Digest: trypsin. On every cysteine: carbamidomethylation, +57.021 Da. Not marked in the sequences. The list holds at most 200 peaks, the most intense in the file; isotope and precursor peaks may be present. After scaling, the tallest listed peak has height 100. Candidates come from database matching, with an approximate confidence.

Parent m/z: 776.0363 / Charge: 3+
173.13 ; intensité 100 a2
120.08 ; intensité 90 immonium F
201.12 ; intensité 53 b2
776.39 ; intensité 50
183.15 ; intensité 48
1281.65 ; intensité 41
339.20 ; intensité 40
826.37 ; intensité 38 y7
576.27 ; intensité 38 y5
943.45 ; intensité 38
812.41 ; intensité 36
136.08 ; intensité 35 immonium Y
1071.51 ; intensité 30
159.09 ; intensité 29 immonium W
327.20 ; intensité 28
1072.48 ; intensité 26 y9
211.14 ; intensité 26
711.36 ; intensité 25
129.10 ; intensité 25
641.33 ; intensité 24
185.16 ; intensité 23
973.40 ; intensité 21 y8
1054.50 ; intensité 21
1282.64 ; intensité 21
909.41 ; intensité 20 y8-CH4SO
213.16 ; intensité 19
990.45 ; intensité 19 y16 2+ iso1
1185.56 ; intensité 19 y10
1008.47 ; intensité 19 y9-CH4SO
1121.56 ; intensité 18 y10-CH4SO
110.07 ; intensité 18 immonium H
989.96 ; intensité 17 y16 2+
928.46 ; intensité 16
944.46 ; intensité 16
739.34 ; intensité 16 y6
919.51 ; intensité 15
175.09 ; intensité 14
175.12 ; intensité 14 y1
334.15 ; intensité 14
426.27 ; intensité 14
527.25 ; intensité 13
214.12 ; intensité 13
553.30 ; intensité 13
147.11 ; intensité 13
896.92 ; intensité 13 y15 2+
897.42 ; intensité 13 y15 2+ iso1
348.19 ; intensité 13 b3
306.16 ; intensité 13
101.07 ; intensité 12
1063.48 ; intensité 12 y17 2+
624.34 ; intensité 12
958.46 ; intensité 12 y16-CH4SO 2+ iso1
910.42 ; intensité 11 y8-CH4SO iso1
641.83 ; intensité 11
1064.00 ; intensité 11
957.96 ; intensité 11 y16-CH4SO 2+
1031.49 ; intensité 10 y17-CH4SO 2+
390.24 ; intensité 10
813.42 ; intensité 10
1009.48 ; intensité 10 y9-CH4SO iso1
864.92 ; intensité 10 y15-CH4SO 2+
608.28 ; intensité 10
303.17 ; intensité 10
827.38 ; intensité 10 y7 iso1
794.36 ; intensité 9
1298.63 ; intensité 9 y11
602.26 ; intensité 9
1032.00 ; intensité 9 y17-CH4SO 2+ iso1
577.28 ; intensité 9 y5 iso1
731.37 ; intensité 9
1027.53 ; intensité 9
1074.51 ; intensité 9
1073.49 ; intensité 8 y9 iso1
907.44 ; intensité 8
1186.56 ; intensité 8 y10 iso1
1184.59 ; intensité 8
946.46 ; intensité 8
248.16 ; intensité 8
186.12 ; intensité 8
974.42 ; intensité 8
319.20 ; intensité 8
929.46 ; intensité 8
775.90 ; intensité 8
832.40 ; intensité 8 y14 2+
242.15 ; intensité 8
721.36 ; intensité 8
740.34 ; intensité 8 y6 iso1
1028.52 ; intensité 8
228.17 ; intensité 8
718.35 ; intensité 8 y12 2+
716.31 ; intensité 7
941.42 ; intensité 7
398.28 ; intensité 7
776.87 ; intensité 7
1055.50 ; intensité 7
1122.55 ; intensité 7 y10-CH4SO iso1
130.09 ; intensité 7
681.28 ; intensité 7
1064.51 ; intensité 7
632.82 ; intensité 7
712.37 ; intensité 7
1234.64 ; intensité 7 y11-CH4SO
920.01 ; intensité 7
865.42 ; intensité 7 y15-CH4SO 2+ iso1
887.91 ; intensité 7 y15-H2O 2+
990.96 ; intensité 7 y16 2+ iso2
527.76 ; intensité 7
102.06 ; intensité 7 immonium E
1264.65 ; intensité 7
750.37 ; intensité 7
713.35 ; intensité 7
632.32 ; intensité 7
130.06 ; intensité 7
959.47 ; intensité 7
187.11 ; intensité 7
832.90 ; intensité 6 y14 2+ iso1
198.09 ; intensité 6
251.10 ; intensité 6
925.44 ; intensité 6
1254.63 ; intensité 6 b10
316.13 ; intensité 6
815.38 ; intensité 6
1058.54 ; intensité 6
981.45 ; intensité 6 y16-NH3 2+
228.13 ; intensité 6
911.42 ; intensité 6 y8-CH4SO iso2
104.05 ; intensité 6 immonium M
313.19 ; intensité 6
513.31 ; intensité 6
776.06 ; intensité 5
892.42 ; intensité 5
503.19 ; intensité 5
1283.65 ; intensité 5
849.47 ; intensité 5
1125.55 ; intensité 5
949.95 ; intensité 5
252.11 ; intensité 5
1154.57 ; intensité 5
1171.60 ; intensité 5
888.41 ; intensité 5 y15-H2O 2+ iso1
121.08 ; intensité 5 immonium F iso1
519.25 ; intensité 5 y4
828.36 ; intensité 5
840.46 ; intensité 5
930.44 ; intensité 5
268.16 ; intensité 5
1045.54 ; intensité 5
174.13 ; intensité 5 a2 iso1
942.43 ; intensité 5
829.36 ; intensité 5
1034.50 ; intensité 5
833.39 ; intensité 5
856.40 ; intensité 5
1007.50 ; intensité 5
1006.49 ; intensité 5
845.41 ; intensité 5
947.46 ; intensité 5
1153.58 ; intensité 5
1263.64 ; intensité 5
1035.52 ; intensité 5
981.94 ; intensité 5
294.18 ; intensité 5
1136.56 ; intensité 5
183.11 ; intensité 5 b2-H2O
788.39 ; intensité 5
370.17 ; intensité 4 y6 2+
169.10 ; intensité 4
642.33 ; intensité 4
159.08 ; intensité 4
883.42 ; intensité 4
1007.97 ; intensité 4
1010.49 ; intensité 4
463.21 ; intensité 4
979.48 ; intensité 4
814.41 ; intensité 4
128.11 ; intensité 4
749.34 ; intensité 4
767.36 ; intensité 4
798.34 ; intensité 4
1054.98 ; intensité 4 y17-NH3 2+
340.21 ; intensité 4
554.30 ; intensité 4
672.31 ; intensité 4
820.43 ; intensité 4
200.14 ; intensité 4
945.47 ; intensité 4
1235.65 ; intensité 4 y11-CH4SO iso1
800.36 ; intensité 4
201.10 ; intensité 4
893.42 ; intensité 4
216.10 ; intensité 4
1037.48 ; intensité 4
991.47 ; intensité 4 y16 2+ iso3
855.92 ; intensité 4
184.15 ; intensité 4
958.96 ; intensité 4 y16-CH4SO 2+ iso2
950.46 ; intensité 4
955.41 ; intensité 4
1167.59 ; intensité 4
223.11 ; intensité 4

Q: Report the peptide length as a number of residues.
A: It has 19 residues.

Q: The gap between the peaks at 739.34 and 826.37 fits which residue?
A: The interval measures 87.03 and matches serine (S), residue mass 87.03.

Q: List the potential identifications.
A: SLFWENNHLLVM[Oxidation]SYGENTR (prob. 99%)
Further peaks fit a co-eluting peptide: LVNVSSMGGTVPLQMTSAYAATK, charge 3, m/z 776.07; its peaks: 147.11 y1; 213.16 b2; 248.16 y2; 319.20 y3; 327.20 b3; 390.24 y4; 426.27 b4; 513.31 b5; 553.30 y5; 624.34 y6; 711.36 y7; 731.37 b7; 788.39 b8; 812.41 y8; 943.45 y9; 946.46 b10; 1045.54 b11; 1071.51 y10; 1184.59 y11; 1281.65 y12